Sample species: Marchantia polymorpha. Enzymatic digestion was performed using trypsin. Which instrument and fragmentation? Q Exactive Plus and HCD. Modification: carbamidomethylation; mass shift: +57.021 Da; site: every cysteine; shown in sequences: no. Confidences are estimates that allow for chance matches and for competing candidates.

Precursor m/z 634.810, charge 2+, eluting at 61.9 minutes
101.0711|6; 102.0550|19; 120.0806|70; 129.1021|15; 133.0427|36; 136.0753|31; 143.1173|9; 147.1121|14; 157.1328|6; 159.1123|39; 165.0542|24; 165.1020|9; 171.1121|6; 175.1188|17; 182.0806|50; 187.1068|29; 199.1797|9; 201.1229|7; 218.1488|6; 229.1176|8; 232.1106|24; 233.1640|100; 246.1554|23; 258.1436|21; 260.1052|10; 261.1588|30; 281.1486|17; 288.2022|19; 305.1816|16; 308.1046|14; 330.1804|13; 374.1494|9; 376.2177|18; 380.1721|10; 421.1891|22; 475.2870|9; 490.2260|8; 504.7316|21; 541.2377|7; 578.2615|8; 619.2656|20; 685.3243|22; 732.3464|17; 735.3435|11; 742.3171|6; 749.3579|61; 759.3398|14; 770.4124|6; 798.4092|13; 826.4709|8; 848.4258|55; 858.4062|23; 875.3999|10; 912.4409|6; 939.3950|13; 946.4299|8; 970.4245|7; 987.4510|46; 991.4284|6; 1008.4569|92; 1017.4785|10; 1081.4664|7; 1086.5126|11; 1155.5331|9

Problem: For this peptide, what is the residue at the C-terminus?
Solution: Lysine (K)

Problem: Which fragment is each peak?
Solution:
ion	m/z
y1 +K	147.1121
y2 +A	218.1488
y3 +S	305.1816
y4 +A	376.2177
y5 +V	475.2870
y7 +NC	749.3579
y8 +V	848.4258
y9 +C	1008.4569
y9++	504.7316
y10 +F	1155.5331
y10++	578.2615
b2 +LF	261.1588
b3 +C	421.1891
y1-H2O	129.1021
y2-NH3	201.1229
y9-NH3	991.4284
b8-H2O	946.4299
a2	233.1640
VA-CO internal	143.1173
VA internal	171.1121
CV-CO internal	232.1106
VAS internal	258.1436
CV internal	260.1052
FC internal	308.1046
CVN internal	374.1494
imm. F	120.0806
imm. C(cam)	133.0427

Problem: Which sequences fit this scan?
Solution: LFCVNCVASAK
Conf.: very strong